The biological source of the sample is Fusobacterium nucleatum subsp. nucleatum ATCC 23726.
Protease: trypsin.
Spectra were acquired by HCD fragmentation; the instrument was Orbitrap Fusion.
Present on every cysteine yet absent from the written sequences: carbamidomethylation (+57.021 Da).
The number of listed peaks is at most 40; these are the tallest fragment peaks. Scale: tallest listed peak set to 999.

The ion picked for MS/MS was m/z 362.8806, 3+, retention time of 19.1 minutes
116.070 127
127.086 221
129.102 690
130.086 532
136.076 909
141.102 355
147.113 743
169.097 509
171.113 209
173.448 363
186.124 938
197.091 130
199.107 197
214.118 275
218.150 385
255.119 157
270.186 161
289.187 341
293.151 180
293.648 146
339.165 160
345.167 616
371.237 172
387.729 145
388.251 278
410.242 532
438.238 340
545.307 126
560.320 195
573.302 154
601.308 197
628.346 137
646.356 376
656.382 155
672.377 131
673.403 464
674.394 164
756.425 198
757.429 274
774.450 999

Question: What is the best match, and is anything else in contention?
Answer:
- VNVTLRQEK: 0.99

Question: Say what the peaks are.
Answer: y(1) (147.113), y(4) (560.320), y(5) (673.403), y(6) (774.450), y(6) 2+ (387.729), b(2) (214.118), y(1)-H2O (129.102), y(1)-NH3 (130.086), y(5)-NH3 (656.382), y(6)-NH3 (757.429), b(2)-NH3 (197.091), a(2) (186.124)

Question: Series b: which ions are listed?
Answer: b2.